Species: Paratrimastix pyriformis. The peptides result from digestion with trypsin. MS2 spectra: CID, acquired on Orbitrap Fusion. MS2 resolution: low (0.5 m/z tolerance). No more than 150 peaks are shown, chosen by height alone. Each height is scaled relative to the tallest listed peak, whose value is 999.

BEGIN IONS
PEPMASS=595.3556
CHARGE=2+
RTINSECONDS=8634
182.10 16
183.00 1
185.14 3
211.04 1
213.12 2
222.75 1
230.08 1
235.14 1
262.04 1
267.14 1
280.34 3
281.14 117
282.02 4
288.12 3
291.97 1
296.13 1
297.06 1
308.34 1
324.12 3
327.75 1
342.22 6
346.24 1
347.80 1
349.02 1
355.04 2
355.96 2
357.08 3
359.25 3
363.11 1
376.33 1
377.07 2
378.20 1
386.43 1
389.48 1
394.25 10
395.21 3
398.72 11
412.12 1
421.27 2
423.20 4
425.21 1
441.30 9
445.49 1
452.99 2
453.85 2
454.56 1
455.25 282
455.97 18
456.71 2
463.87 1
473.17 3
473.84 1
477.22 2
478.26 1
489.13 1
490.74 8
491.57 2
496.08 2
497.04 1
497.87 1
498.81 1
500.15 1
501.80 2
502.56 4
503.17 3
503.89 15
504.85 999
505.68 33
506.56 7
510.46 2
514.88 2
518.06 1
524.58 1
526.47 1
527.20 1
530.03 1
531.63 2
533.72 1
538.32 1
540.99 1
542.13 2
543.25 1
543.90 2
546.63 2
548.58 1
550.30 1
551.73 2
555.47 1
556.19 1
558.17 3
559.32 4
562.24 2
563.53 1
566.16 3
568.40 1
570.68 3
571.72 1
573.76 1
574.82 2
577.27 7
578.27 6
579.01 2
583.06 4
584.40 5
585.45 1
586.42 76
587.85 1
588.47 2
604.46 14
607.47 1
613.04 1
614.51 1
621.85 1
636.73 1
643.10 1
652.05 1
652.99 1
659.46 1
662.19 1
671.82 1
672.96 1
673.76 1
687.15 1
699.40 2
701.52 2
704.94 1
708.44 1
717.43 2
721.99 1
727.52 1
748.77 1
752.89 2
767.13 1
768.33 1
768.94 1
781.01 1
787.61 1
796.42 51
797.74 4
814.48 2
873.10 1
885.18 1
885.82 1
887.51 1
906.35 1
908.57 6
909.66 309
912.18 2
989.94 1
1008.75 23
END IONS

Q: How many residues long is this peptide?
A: Its length is 8 residues.

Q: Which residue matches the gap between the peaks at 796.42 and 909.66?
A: A residue mass of 113.08, that of leucine or isoleucine (L/I), matches the observed gap of 113.24.

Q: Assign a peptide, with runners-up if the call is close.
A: [+229.1629]-ENLPLIVY, probability 0.99

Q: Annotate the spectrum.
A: 281.14 y_2 | 455.25 b_2-H2O | 796.42 b_5 | 909.66 b_6 | 1008.75 b_7

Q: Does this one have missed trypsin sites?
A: Missed sites: 0.

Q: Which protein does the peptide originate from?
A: Dolichol-phosphate mannosyltransferase subunit 1 (PAPYR_4204, A0ABQ8UKS7), residues 15 to 22.

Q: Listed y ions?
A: y2.

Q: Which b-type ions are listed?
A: b5, b6 and b7.